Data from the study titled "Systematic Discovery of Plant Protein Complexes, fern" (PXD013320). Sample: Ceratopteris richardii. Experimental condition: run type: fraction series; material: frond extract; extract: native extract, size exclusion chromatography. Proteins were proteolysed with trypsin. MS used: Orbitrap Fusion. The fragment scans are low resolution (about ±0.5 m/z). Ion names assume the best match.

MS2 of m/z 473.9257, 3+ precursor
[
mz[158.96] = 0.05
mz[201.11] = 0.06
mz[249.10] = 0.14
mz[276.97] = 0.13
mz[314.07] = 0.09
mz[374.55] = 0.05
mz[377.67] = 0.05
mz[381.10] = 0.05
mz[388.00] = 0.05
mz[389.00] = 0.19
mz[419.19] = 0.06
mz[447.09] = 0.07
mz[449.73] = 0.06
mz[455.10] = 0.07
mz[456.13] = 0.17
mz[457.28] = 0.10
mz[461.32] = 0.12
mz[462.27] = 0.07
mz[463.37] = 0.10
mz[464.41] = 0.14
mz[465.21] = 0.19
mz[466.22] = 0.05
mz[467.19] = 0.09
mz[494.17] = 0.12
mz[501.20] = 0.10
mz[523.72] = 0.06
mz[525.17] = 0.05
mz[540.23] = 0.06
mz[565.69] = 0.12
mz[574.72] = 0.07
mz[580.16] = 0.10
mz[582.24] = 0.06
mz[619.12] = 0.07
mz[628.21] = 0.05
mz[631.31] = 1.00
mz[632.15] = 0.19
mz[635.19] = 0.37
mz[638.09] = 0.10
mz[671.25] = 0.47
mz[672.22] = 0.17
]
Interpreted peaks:
381.10: y3 +SFK
494.17: y4 +I
574.72: y9(2+)
631.31: y10(2+) +L
249.10: b5(2+)
Sequence: SALKPNEWISFK
Estimated probability: 95%
Modified residues: none; Elemental formula: C67H102N16O18; Intensity explained: 26%; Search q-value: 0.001; Taxon: Ceratopteris richardii; Neutral mass: 1418.755 Da; Order not shown by the fragments: S1-A2, K4-P5, N6-W8, S10-K12